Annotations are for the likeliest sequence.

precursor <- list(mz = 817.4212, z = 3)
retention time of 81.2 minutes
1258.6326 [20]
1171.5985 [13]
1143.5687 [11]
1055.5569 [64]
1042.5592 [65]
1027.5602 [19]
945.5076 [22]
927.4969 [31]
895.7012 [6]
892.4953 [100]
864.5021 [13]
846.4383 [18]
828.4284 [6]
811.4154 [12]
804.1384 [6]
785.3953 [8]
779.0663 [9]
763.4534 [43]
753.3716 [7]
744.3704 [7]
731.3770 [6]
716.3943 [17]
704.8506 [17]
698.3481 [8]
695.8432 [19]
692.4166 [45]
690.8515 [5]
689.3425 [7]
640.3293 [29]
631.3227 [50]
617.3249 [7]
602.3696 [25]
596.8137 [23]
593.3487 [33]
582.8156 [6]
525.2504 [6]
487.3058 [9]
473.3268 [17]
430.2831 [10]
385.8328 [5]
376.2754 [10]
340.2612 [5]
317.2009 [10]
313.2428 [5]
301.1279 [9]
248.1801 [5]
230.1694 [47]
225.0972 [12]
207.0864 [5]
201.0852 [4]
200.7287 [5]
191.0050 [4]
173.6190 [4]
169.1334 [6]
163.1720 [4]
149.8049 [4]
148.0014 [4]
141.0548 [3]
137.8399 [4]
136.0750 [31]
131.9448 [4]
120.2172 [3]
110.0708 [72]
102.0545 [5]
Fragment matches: 473.3268 [y2] | 602.3696 [y3] | 846.4383 [y5] | 945.5076 [y6] | 1042.5592 [y7] | 1171.5985 [y8] | 1258.6326 [y9] | 698.3481 [y10^2] | 317.2009 [b1] | 430.2831 [b2] | 593.3487 [b3] | 692.4166 [b4] | 763.4534 [b5] | 892.4953 [b6] | 1055.5569 [b7] | 596.8137 [b8^2] | 640.3293 [b9^2] | 704.8506 [b10^2] | 753.3716 [b11^2] | 828.4284 [y5-H2O] | 927.4969 [y6-H2O] | 689.3425 [y10-H2O^2] | 631.3227 [b9-H2O^2] | 695.8432 [b10-H2O^2] | 744.3704 [b11-H2O^2] | 864.5021 [a6] | 1027.5602 [a7] | 811.4154 [p-H2O^3] | 201.0852 [AE internal] | 207.0864 [HS-H2O internal] | 225.0972 [HS internal] | 301.1279 [YH internal] | 487.3058 [EK[TMT6plex] internal] | 731.3770 [EDEK[TMT6plex] internal] | 102.0545 [E immonium] | 110.0708 [H immonium] | 136.0750 [Y immonium] | 230.1694 [whole tag]
Peptide: [TMT6plex]-SLYVAEYHSEPVEDEK[TMT6plex]P (prob. 99%)
Mods: a TMT 6/10/11-plex tag on the N-terminus and a TMT 6/10/11-plex tag on K16
Formula: C105[13C]8H170N22[15N]2O36
Calculated monoisotopic mass: 2449.2419 Da
Intensity explained: 86%
Backbone bonds with an ion: 14 of 16
Source protein: RNA helicase (DDX6, A0ABI7XQP8)
Protein's organism: Felis catus
Residues the ladder does not order: E13-D14, K16-P17

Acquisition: Organism(s): Felis catus. Recorded for this sample: material: kidney cortex. The proteins underwent trypsin digestion. Tandem mass spectra were obtained on Orbitrap Fusion Lumos.